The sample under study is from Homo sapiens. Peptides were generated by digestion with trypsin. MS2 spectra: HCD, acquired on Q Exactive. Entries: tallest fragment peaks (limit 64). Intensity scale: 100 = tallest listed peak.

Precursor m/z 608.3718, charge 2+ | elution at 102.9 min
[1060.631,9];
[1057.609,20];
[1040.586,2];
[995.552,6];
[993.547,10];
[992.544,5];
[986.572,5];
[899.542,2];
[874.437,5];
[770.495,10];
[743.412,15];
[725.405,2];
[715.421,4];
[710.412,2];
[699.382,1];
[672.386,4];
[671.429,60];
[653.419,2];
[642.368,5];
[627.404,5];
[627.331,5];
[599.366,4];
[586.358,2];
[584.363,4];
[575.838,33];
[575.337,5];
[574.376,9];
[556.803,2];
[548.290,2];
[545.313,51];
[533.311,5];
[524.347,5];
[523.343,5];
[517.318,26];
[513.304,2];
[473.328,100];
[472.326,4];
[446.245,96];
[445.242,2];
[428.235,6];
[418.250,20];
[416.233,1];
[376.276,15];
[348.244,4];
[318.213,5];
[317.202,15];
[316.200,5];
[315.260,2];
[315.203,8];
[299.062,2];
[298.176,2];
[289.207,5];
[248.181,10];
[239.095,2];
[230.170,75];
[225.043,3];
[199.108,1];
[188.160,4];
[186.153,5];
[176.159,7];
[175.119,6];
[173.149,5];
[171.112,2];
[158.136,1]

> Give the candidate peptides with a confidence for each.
{"[+229.1629]-SEVPTPK[+229.1629]": "99%"}

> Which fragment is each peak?
171.112: internal-PT-CO, 199.108: internal-PT, 230.170: whole tag, 289.207: a1, 298.176: internal-VPT, 317.202: b1, 376.276: y1, 418.250: a2, 428.235: b2-H2O, 446.245: b2, 473.328: y2, 517.318: a3, 545.313: b3, 574.376: y3, 599.366: precursor-H2O^2+, 642.368: b4, 653.419: y4-H2O, 671.429: y4, 715.421: a5, 725.405: b5-H2O, 743.412: b5, 770.495: y5, 899.542: y6

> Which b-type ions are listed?
b1, b2, b3, b4 and b5.

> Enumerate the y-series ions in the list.
y1, y2, y3, y4, y5 and y6.

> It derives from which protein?
High mobility group protein HMG-I/HMG-Y (HMGA1, P17096), residues 49 to 55.